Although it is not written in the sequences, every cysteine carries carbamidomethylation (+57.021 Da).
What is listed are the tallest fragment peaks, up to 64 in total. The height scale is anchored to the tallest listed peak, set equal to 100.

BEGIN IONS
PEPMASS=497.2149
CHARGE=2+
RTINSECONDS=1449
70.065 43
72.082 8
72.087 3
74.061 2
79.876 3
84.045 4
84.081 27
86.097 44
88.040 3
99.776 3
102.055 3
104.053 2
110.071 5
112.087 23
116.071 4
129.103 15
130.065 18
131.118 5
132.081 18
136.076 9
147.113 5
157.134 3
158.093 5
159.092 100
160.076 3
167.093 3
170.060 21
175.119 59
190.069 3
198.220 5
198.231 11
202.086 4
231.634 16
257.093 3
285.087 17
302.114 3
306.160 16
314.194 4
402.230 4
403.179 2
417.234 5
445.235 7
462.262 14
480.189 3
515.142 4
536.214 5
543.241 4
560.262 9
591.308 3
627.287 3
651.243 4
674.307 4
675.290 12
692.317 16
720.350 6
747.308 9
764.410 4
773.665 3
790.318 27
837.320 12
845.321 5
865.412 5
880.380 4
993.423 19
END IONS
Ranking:
  WDDDMRR (prob. 60%)
Fragment matches: 159.092 Imm-W, 175.119 y1+, 790.318 y6-NH3+, 112.087 Imm-R-NH3, 993.423 prec+, 692.317 y5+, 462.262 y3+, 675.290 y5-NH3+, 560.262 y4-NH3+, 445.235 y3-NH3+, 158.093 y1-NH3+, 674.307 y5-H2O+, 314.194 y2-NH3+, 88.040 Imm-D, 302.114 b2+, 403.179 internal DMR, 104.053 Imm-M

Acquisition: The sample under study is from Schistosoma mansoni. Sample details: material: esophageal fragment; time: adult, 45 days after mouse infection. The peptides come from proteins digested with trypsin.